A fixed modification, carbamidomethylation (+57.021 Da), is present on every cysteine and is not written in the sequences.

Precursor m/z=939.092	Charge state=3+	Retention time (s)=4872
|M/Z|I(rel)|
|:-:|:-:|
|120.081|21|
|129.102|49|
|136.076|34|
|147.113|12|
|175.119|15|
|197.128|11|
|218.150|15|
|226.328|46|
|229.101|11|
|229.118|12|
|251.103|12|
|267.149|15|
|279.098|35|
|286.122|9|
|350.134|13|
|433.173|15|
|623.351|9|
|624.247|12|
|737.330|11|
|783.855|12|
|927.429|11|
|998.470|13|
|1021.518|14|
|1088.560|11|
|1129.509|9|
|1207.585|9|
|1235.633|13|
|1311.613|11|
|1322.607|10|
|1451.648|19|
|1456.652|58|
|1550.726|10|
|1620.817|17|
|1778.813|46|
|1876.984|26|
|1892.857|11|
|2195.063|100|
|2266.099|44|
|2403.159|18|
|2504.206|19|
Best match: YDATMVEINPMVEDADGKVLCMDAK (prob. 99%)
Calculated monoisotopic mass: 2814.2584 Da; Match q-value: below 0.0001; Source protein: Succinate--CoA ligase [ADP-forming] subunit beta, mitochondrial (Sucla2, F1LM47)
Assigned peaks: y1-H2O 129.102 | Y immonium 136.076 | y1 147.113 | y2 218.150 | a2 251.103 | b2 279.098 | b3 350.134 | b4-H2O 433.173 | y5 624.247 | y6 737.330 | y9 1021.518 | y11 1207.585 | y12 1322.607 | y13 1451.648 | y14 1550.726 | y16 1778.813 | y17 1892.857
Probably co-isolated: SLITHAPNLENIELYWNSYNNRR (3+, m/z 939.81): y1 175.119 | b6 623.351 | y17 2195.063 | y18 2266.099 | y19 2403.159 | y20 2504.206

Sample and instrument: The sample derives from Rattus norvegicus. Visual cortex homogenized in 8 M urea, reduced, alkylated, trypsin digested, C18 cleanup; nanoLC on PepMap Neo C18 with Orbitrap Exploris 480, positive mode, DDA (90 min gradient) and DIA (60 min, variable 8 m/z windows). Experimental condition: strain: Brown Norway; material: visual cortex. Peptides were produced with trypsin as the protease. The instrument was Orbitrap Exploris 480.